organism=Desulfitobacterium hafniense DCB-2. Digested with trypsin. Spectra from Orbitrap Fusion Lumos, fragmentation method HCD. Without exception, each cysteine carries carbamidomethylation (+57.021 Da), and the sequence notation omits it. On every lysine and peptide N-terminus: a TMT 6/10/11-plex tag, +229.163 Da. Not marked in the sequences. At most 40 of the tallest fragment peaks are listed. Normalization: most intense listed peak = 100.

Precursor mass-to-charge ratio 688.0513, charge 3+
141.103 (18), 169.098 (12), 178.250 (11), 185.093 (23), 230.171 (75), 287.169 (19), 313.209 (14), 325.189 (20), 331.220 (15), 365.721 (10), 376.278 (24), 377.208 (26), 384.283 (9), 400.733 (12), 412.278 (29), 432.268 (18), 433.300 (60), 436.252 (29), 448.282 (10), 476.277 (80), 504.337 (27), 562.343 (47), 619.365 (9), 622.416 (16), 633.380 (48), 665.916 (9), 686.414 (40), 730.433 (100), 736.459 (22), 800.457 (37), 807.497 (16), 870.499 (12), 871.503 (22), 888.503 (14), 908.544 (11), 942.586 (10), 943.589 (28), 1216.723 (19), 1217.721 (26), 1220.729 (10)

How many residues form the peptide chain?
The peptide is 16 residues long.

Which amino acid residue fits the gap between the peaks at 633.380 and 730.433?
That is a gap of 97.053, so it matches proline (P) (residue mass 97.053).

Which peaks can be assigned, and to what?
y1 +K 376.278; y2 +G 433.300; y3 +E 562.343; y4 +A 633.380; y5 +P 730.433; y5^2+ 365.721; y7 +GT 888.503; b1 +M[Oxidation] 377.208; b2 +V 476.277; b4 +PL 686.414; b5 +N 800.457; b6 +A 871.503; y7-H2O 870.499; b2-CH4SO 412.278; b4-CH4SO 622.416; b5-CH4SO 736.459; b6-CH4SO 807.497; b7-CH4SO 908.544; a2 448.282; int. PA-CO 141.103; int. PA 169.098; int. PLN 325.189; intact tag 230.171

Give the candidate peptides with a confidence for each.
M[Oxidation]VPLNATTTGTPAEGK - 99%

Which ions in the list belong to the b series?
b1, b2, b4, b5 and b6.

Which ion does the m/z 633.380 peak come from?
The ion y4 accounts for m/z 633.380: the last 4 residues (AEGK), charge 1+.

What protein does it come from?
YbbR family protein (Dhaf_0833, B8FX10), residues 229 to 244.